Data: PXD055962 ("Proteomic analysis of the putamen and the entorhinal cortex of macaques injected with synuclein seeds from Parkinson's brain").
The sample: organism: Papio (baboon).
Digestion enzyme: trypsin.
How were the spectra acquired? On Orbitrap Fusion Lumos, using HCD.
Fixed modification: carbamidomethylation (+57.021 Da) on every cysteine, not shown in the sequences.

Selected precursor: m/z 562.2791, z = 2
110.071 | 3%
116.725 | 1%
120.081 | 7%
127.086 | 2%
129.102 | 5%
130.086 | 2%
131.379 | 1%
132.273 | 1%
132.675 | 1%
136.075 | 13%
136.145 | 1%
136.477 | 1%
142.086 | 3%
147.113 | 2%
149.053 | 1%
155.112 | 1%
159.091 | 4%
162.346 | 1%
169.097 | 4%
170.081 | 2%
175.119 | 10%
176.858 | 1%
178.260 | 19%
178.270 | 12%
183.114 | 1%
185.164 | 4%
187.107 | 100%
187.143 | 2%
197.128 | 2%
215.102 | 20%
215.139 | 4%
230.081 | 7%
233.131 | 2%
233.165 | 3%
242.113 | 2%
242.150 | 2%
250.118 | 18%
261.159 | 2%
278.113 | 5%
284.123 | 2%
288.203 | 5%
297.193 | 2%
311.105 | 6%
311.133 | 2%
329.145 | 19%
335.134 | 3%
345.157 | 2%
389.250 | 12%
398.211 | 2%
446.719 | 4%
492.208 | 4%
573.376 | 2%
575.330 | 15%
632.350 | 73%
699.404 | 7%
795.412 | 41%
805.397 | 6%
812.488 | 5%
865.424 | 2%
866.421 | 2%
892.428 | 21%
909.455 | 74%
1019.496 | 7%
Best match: DVNYGWTIR (confident)
Mods: none
Elemental formula: C51H74N14O15
Precursor error: -1.9 ppm
Intensity explained: 77%
Bonds covered: 7 of 8
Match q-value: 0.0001
Annotated peaks:
110.071 | 3% (n/a)
116.725 | 1% (n/a)
120.081 | 7% (n/a)
127.086 | 2% (n/a)
129.102 | 5% (n/a)
130.086 | 2% (n/a)
131.379 | 1% (n/a)
132.273 | 1% (n/a)
132.675 | 1% (n/a)
136.075 | 13% (Imm-Y)
136.145 | 1% (n/a)
136.477 | 1% (n/a)
142.086 | 3% (n/a)
147.113 | 2% (n/a)
149.053 | 1% (n/a)
155.112 | 1% (n/a)
159.091 | 4% (Imm-W)
162.346 | 1% (n/a)
169.097 | 4% (n/a)
170.081 | 2% (n/a)
175.119 | 10% (y(1))
176.858 | 1% (n/a)
178.260 | 19% (n/a)
178.270 | 12% (n/a)
183.114 | 1% (n/a)
185.164 | 4% (n/a)
187.107 | 100% (a(2))
187.143 | 2% (TI-CO internal)
197.128 | 2% (TI-H2O internal)
215.102 | 20% (b(2))
215.139 | 4% (TI internal)
230.081 | 7% (n/a)
233.131 | 2% (n/a)
233.165 | 3% (n/a)
242.113 | 2% (n/a)
242.150 | 2% (n/a)
250.118 | 18% (NY-CO internal)
261.159 | 2% (n/a)
278.113 | 5% (NY internal)
284.123 | 2% (n/a)
288.203 | 5% (y(2))
297.193 | 2% (n/a)
311.105 | 6% (n/a)
311.133 | 2% (b(3)-H2O)
329.145 | 19% (b(3))
335.134 | 3% (NYG internal)
345.157 | 2% (GWT internal)
389.250 | 12% (y(3))
398.211 | 2% (y(6)^2+)
446.719 | 4% (y(7)-NH3^2+)
492.208 | 4% (b(4))
573.376 | 2% (n/a)
575.330 | 15% (y(4))
632.350 | 73% (y(5))
699.404 | 7% (n/a)
795.412 | 41% (y(6))
805.397 | 6% (n/a)
812.488 | 5% (n/a)
865.424 | 2% (n/a)
866.421 | 2% (n/a)
892.428 | 21% (y(7)-NH3)
909.455 | 74% (y(7))
1019.496 | 7% (n/a)